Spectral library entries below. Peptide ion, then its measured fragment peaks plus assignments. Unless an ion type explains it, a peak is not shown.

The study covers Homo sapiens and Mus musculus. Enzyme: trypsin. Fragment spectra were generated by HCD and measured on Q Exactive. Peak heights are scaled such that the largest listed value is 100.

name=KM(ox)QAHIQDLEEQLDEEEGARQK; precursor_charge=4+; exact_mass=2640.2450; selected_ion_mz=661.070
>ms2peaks
1061.483 68 = y9 / 950.451 38 = b8-H2O / 946.457 57 = y8 / 895.432 68 = y15^2+ isotope / 894.923 49 = y15^2+ / 837.414 37 = y14^2+ / 817.407 55 = y7 / 782.386 42 = b13-NH3^2+
734.350 81 = b12^2+ / 688.375 61 = y6 / 670.331 44 = b11^2+ / 656.821 39 = p-NH3^4+ / 645.074 37 = p-CH4SO^4+ / 643.315 100 = y11-NH3^2+ / 612.300 45 = b5 / 606.306 70 = b10^2+ isotope
605.800 50 = b10^2+ / 559.326 48 = y5 / 541.273 48 = b9^2+ / 229.119 41 = b4-H2O^2+
END
Confidence in the match: 99%